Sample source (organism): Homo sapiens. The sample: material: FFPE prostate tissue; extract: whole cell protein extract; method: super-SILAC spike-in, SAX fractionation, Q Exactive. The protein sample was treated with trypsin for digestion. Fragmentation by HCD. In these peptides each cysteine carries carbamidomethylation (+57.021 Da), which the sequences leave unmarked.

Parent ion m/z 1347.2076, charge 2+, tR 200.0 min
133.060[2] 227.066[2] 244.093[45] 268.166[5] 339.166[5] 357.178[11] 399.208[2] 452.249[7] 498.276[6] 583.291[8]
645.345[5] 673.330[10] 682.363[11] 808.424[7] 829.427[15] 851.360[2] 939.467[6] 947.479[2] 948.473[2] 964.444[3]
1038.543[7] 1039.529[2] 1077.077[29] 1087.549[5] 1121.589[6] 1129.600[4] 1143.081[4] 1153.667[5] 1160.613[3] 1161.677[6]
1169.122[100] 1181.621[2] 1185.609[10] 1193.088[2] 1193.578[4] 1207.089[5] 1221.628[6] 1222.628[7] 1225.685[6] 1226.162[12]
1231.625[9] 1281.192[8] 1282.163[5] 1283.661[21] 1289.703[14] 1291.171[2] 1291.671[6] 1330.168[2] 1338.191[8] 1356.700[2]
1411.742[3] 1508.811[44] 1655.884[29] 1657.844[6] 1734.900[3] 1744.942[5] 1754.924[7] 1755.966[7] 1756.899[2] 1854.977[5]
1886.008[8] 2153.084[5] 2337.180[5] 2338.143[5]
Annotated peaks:
y5	673.330
y9	1087.549
y11 +PV	1283.661
y12 +K	1411.742
y13 +P	1508.811
y14 +F	1655.884
y15 +V	1754.924
y16 +M	1886.008
y19++ +PGL	1077.077
y21++ +PS	1169.122
y22++ +I	1225.685
y23++ +Q	1289.703
b2 +DQ	244.093
b3 +I	357.178
b8	808.424
b9 +M	939.467
b10 +V	1038.543
b11 +F	1185.609
b21++	1143.081
y21-NH3++	1160.613
y23-NH3++	1281.192
b2-NH3	227.066
b3-H2O	339.166
p-H2O++	1338.191
int(PGL)	268.166
int(PGLM)	399.208
int(PSPGL)	452.249
int(PGLMV)	498.276
int(PSPGLM)	583.291
int(PGLMVF)	645.345
Ranked matches:
1. DQIPSPGLMVFPKPVTALEYTFSR | 99%
Elemental formula: C125H193N29O35S
Monoisotopic mass: 2692.3935 Da
Precursor error: +2.7 ppm
Backbone bonds with an ion: 13 of 23
Protein match: Sodium/potassium-transporting ATPase subunit beta-3 (ATP1B3, P54709)
Protein positions: 74-97
Taxon: Homo sapiens
Order taken from the database: P4-S5, P6-L8, P14-V15, T16-E19, Y20-T21, F22-R24